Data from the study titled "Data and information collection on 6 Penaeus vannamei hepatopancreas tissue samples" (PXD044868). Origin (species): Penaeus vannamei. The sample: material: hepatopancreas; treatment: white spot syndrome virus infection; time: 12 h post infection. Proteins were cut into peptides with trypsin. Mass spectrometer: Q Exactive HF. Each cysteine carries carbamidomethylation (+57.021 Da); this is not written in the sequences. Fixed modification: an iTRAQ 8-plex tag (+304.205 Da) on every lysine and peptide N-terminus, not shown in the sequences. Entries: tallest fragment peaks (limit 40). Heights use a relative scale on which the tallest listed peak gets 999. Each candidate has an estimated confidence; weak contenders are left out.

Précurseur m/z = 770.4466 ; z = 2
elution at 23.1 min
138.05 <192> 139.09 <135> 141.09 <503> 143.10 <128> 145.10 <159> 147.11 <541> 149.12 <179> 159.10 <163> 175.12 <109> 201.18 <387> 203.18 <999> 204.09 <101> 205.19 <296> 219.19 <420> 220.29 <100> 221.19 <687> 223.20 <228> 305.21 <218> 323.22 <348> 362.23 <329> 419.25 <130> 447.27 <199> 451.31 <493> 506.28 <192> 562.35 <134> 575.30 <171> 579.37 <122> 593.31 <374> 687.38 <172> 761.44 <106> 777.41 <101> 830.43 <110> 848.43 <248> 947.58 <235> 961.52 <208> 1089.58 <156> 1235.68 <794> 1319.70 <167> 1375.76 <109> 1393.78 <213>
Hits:
1) GGSSPSALQK	confident, 99%
Calculated monoisotopic mass: 1538.8878 Da
Cleavages seen: 8 of 9
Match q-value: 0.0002
Precursor neutral mass: 1538.879 Da
Peptide ends: one end was not made by the enzyme
Residues whose order the peaks leave open: P5-S6
Peaks accounted for: b1 = 362.23 | b2 = 419.25 | y1 = 451.31 | b3 = 506.28 | y2-NH3 = 562.35 | b4-H2O = 575.30 | y2 = 579.37 | b4 = 593.31 | precursor-H2O++ = 761.44 | b6 = 777.41 | b7-H2O = 830.43 | b7 = 848.43 | y6 = 947.58 | b8 = 961.52 | b9 = 1089.58